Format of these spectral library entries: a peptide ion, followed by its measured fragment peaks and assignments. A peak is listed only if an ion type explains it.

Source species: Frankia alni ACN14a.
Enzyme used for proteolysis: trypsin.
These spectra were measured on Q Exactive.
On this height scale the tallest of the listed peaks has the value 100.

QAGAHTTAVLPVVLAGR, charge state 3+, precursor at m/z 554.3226
pico 169.134 intens. 29 [int(PV-CO)] / pico 173.092 intens. 7 [int(TA)] / pico 175.119 intens. 13 [y1] / pico 197.129 intens. 24 [int(PV)] / pico 296.197 intens. 8 [int(PVV)] / pico 303.178 intens. 11 [y3] / pico 356.231 intens. 19 [y7 2+] / pico 360.675 intens. 16 [b8-H2O 2+] / pico 369.681 intens. 7 [b8 2+] / pico 410.208 intens. 6 [b9-H2O 2+]
pico 416.262 intens. 22 [y4] / pico 515.331 intens. 51 [y5] / pico 614.396 intens. 26 [y6] / pico 711.453 intens. 100 [y7] / pico 720.342 intens. 8 [b8-H2O] / pico 721.330 intens. 16 [b8-NH3] / pico 738.355 intens. 16 [b8] / pico 819.412 intens. 10 [b9-H2O] / pico 820.399 intens. 19 [b9-NH3] / pico 824.540 intens. 5 [y8]
pico 837.423 intens. 22 [b9] / pico 933.487 intens. 6 [b10-NH3] / pico 950.507 intens. 9 [b10]
Confidence: firm

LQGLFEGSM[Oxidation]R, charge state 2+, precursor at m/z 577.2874
pico 84.045 intens. 1 [imm(E-H2O)] / pico 86.097 intens. 96 [imm(L/I)] / pico 101.071 intens. 3 [imm(Q)] / pico 120.081 intens. 19 [imm(F)] / pico 143.118 intens. 2 [int(GL-CO)] / pico 158.093 intens. 1 [y1-NH3] / pico 171.113 intens. 1 [int(GL)] / pico 175.119 intens. 8 [y1] / pico 186.087 intens. 8 [int(QG)] / pico 214.154 intens. 4 [a2]
pico 225.123 intens. 24 [b2-NH3] / pico 226.124 intens. 2 [b2-NH3 13C] / pico 242.150 intens. 47 [b2] / pico 277.118 intens. 5 [int(FE)] / pico 281.160 intens. 3 [b3-H2O] / pico 282.145 intens. 7 [b3-NH3] / pico 299.171 intens. 48 [b3] / pico 318.181 intens. 3 [int(GLF)] / pico 345.188 intens. 1 [y3-CH4SO] / pico 371.663 intens. 3 [y6 2+]
pico 384.259 intens. 9 [a4] / pico 402.209 intens. 16 [y4-CH4SO] / pico 409.184 intens. 1 [y3] / pico 412.253 intens. 3 [b4] / pico 446.236 intens. 1 [int(QGLF)] / pico 466.208 intens. 24 [y4] / pico 511.740 intens. 13 [y9-H2O 2+] / pico 531.253 intens. 16 [y5-CH4SO] / pico 595.250 intens. 17 [y5] / pico 678.321 intens. 38 [y6-CH4SO]
pico 742.319 intens. 33 [y6] / pico 791.406 intens. 8 [y7-CH4SO] / pico 848.427 intens. 100 [y8-CH4SO] / pico 855.404 intens. 7 [y7] / pico 912.424 intens. 53 [y8] / pico 976.484 intens. 3 [y9-CH4SO] / pico 1023.451 intens. 5 [y9-NH3] / pico 1040.481 intens. 1 [y9]
Confidence: firm

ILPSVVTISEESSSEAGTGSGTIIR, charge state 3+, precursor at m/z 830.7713
pico 173.128 intens. 5 [int(VT-CO)] / pico 175.119 intens. 27 [y1] / pico 185.092 intens. 12 [int(PS)] / pico 199.071 intens. 10 [int(SE-H2O)] / pico 199.181 intens. 33 [a2] / pico 201.123 intens. 6 [int(VT)] / pico 217.082 intens. 14 [int(SE)] / pico 227.175 intens. 19 [b2] / pico 266.150 intens. 23 [int(PSV-H2O)] / pico 284.161 intens. 26 [int(PSV)]
pico 288.202 intens. 10 [y2] / pico 346.124 intens. 10 [int(SEE)] / pico 383.229 intens. 24 [int(PSVV)] / pico 401.289 intens. 5 [y3] / pico 422.239 intens. 5 [y9-H2O 2+] / pico 457.756 intens. 6 [y10-H2O 2+] / pico 484.276 intens. 11 [int(PSVVT)] / pico 492.321 intens. 6 [b5-H2O] / pico 559.357 intens. 23 [y5] / pico 597.363 intens. 22 [int(PSVVTI)]
pico 609.401 intens. 8 [b6] / pico 646.390 intens. 21 [y6] / pico 692.434 intens. 8 [b7-H2O] / pico 703.410 intens. 58 [y7] / pico 710.452 intens. 7 [b7] / pico 804.459 intens. 30 [y8] / pico 843.470 intens. 20 [y9-H2O] / pico 861.479 intens. 100 [y9] / pico 914.511 intens. 17 [y10-H2O] / pico 932.517 intens. 58 [y10]
pico 1043.548 intens. 8 [y11-H2O] / pico 1061.558 intens. 18 [y11] / pico 1130.587 intens. 7 [y12-H2O] / pico 1148.593 intens. 13 [y12] / pico 1217.606 intens. 5 [y13-H2O] / pico 1235.618 intens. 8 [y13] / pico 1304.645 intens. 5 [y14-H2O] / pico 1322.658 intens. 8 [y14] / pico 1667.773 intens. 7 [y17]
Confidence: firm

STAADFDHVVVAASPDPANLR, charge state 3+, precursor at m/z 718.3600
pico 161.092 intens. 5 [a2] / pico 171.076 intens. 8 [b2-H2O] / pico 171.113 intens. 8 [int(VA)] / pico 175.119 intens. 4 [y1] / pico 185.092 intens. 7 [int(SP)] / pico 189.087 intens. 6 [b2] / pico 213.087 intens. 13 [int(PD)] / pico 242.113 intens. 8 [b3-H2O] / pico 260.124 intens. 3 [b3] / pico 285.672 intens. 8 [y5 2+]
pico 300.118 intens. 3 [int(SPD)] / pico 391.711 intens. 12 [y7 2+] / pico 435.225 intens. 3 [y8 2+] / pico 499.230 intens. 3 [int(FDHV)] / pico 553.308 intens. 4 [y5-NH3] / pico 570.336 intens. 100 [y5] / pico 571.779 intens. 3 [b11 2+] / pico 714.386 intens. 4 [y14-H2O 2+] / pico 714.877 intens. 4 [y14-NH3 2+] / pico 715.374 intens. 5 [y14-NH3 2+ 13C]
pico 782.416 intens. 33 [y7] / pico 845.343 intens. 7 [b8] / pico 869.449 intens. 14 [y8] / pico 940.485 intens. 9 [y9] / pico 944.412 intens. 13 [b9] / pico 1011.524 intens. 8 [y10] / pico 1043.479 intens. 19 [b10] / pico 1110.594 intens. 5 [y11] / pico 1142.547 intens. 10 [b11] / pico 1209.671 intens. 3 [y12]
pico 1213.583 intens. 6 [b12] / pico 1284.627 intens. 3 [b13]
Confidence: firm

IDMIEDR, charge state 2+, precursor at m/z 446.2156
pico 86.097 intens. 100 [imm(L/I)] / pico 102.055 intens. 1 [imm(E)] / pico 104.053 intens. 19 [imm(M)] / pico 112.087 intens. 1 [imm(R-NH3)] / pico 158.092 intens. 2 [y1-NH3] / pico 175.119 intens. 25 [y1] / pico 201.123 intens. 20 [a2] / pico 217.137 intens. 7 [int(MI-CO)] / pico 219.081 intens. 1 [int(DM-CO)] / pico 229.118 intens. 24 [b2]
pico 245.132 intens. 2 [int(MI)] / pico 247.075 intens. 2 [int(DM)] / pico 273.119 intens. 3 [y2-NH3] / pico 290.146 intens. 13 [y2] / pico 332.162 intens. 1 [y5 2+] / pico 360.156 intens. 3 [b3] / pico 401.180 intens. 1 [y3-H2O] / pico 402.164 intens. 2 [y3-NH3] / pico 419.189 intens. 17 [y3] / pico 515.252 intens. 1 [y4-NH3]
pico 532.273 intens. 18 [y4] / pico 663.314 intens. 28 [y5] / pico 778.339 intens. 16 [y6]
Confidence: firm

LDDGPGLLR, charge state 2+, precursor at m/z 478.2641
pico 70.066 intens. 21 [imm(P)] / pico 86.097 intens. 100 [imm(L/I)] / pico 127.087 intens. 4 [int(GP-CO)] / pico 143.118 intens. 3 [int(GL-CO)] / pico 155.081 intens. 5 [int(GP)] / pico 171.113 intens. 3 [int(GL)] / pico 175.119 intens. 19 [y1] / pico 201.123 intens. 25 [a2] / pico 229.118 intens. 19 [b2] / pico 231.061 intens. 2 [int(DD)]
pico 278.184 intens. 9 [y5 2+] / pico 288.203 intens. 7 [y2] / pico 344.146 intens. 5 [b3] / pico 458.309 intens. 6 [y4] / pico 555.361 intens. 18 [y5] / pico 595.356 intens. 2 [y6-NH3] / pico 612.383 intens. 40 [y6] / pico 727.411 intens. 29 [y7] / pico 824.427 intens. 3 [y8-H2O] / pico 842.439 intens. 19 [y8]
Confidence: firm